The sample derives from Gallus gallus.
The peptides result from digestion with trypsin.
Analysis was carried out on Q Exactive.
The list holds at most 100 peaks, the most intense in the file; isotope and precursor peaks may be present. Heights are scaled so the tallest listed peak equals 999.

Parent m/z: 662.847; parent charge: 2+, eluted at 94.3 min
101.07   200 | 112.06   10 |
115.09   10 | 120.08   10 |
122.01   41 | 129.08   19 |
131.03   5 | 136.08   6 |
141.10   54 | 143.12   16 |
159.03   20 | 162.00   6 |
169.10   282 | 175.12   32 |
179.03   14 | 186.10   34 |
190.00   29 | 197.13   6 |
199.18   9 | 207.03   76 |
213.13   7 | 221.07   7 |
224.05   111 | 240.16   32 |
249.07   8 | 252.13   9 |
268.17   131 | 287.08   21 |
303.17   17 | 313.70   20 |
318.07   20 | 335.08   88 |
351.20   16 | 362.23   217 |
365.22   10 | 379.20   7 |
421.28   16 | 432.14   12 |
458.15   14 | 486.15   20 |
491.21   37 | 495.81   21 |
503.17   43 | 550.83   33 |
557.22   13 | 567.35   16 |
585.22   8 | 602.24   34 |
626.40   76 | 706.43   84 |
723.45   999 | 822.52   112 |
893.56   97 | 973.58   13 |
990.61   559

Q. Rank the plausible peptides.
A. C[+45.9877]GQPAVPPLLGAR (99%)

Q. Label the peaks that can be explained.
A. 175.12 [y1] | 303.17 [y3] | 626.40 [y6] | 313.70 [y6(2+)] | 723.45 [y7] | 362.23 [y7(2+)] | 822.52 [y8] | 893.56 [y9] | 990.61 [y10] | 495.81 [y10(2+)] | 207.03 [b2] | 335.08 [b3] | 432.14 [b4] | 503.17 [b5] | 602.24 [b6] | 706.43 [y7-NH3] | 973.58 [y10-NH3] | 486.15 [b5-NH3] | 122.01 [a1] | 179.03 [a2] | 169.10 [internal-PA] | 197.13 [internal-VP] | 268.17 [internal-PAV] | 365.22 [internal-PAVP] | 421.28 [internal-PPLL] | 101.07 [imm Q]

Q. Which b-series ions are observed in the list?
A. b2, b3, b4, b5 and b6.

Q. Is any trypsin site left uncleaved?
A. None.

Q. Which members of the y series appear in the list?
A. y1, y3, y6, y7, y8, y9 and y10.